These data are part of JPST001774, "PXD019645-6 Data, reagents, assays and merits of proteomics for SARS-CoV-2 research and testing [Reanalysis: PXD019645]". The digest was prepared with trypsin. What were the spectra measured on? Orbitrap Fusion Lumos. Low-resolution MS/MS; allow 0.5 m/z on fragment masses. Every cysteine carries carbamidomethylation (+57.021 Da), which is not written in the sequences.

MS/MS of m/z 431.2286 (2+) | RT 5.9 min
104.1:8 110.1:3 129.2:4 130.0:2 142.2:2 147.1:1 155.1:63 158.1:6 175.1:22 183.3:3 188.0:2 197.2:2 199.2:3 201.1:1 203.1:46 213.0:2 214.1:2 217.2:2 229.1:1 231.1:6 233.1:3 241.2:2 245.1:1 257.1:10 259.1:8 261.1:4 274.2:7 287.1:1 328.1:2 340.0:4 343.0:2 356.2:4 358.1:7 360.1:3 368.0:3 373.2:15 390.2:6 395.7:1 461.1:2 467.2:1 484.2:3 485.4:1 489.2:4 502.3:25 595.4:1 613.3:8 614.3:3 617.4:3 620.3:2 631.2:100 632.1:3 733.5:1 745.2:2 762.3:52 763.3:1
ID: VMEEVVR (0.99)
Monoisotopic mass: 860.4426 Da
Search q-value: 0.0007
Measured neutral mass: 860.443 Da
Residues whose order the peaks leave open: none
Peak identities: 104.1: imm M, 158.1: y1-NH3, 175.1: y1, 203.1: a2, 231.1: b2, 257.1: y2-NH3, 274.2: y2, 356.2: y3-NH3, 360.1: b3, 373.2: y3, 484.2: y4-H2O, 485.4: y4-H2O isotope, 489.2: b4, 502.3: y4, 613.3: y5-H2O, 631.2: y5, 632.1: y5 isotope, 762.3: y6, 763.3: y6 isotope